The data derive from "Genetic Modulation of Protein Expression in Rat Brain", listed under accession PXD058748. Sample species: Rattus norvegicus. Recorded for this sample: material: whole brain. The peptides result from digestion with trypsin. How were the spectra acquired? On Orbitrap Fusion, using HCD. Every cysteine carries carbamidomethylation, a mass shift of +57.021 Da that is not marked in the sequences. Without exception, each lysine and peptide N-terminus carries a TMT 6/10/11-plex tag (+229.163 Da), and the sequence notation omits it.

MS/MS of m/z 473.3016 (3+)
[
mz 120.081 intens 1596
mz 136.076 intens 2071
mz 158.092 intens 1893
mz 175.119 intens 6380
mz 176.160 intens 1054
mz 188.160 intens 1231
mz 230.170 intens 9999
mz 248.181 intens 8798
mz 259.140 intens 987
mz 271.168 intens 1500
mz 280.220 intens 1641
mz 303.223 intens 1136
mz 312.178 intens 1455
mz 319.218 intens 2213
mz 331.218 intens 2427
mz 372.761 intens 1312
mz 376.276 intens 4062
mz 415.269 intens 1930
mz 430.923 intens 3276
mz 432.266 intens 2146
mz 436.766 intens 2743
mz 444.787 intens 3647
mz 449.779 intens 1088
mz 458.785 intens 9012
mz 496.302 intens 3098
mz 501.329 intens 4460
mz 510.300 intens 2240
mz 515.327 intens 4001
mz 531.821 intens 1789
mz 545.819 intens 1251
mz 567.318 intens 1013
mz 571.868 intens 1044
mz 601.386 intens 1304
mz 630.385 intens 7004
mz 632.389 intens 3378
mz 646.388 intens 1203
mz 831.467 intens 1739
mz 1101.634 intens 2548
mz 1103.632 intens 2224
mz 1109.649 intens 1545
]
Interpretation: KNAGSLLTR
Conf.: 0.99
Elemental formula: C56[13C]8H114N16[15N]2O17
Precursor error: +0.8 ppm
Intensity explained: 35%
Cleavages seen: 7 of 8
Measured neutral mass: 1416.883 Da
Fragment ions:
158.092 → y1-NH3
175.119 → y1
230.170 → tag ion
259.140 → y2-NH3
415.269 → b4++
449.779 → b5-H2O++
458.785 → b5++
515.327 → b6++
571.868 → b7++
646.388 → y6
831.467 → y8